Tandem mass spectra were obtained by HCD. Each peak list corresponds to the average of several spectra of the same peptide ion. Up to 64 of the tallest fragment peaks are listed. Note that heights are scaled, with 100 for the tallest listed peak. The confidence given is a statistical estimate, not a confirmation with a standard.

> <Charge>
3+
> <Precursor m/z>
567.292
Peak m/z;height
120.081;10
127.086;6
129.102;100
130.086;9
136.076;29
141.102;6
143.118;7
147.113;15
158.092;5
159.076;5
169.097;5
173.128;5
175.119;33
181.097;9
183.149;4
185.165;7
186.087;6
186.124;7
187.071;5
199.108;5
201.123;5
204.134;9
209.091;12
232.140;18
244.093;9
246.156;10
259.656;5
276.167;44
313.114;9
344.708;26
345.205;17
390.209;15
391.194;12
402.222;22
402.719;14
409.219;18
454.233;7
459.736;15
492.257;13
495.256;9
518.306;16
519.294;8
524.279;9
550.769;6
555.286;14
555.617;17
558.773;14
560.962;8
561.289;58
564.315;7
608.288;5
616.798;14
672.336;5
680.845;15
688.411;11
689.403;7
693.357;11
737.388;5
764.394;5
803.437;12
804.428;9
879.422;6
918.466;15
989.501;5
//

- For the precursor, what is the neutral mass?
  1698.854 Da, from (m/z − 1.00728) × 3.

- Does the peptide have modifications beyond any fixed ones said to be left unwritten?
  Reportable modification: yes; deamidation on N8 and deamidation on N9.

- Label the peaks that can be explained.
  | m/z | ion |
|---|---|
| 561.289 | parent-H2O+++ |
| 276.167 | y2 |
| 175.119 | y1 |
| 344.708 | y6++ |
| 402.222 | y7++ |
| 345.205 | y6++ 13C |
| 518.306 | y4 |
| 918.466 | y8 |
| 680.845 | y12++ |
| 390.209 | y3 |
| 459.736 | y8++ |
| 402.719 | y7++ 13C |
| 616.798 | y11++ |
| 803.437 | y7 |
| 209.091 | b2-H2O |
| 693.357 | b6-H2O |
| 688.411 | y6 |
| 244.093 | internal-NE |
| 804.428 | y7 13C |
| 524.279 | y14+++ |
| 495.256 | y9++ |
| 564.315 | b5-H2O |
| 454.233 | y12+++ |
| 689.403 | y6 13C |
| 879.422 | b8-H2O |
| 550.769 | y10-H2O++ |
| 737.388 | y13++ |
| 199.108 | a2 |
| 158.092 | y1-NH3 |
| 672.336 | y12-NH3++ |
| 764.394 | b7-H2O |
| 187.071 | internal-AN(deam) |
| 259.656 | y4++ |
| 608.288 | y11-NH3++ |
| 989.501 | y9 |
| 159.076 | internal-AN(deam)-CO |

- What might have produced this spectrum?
  EPIKNEAN(deam)N(deam)GLKNTR 0.90; alternatively EPIKNEAN(deam)NGLKN(deam)TR 0.05
The peaks do not settle the modification site.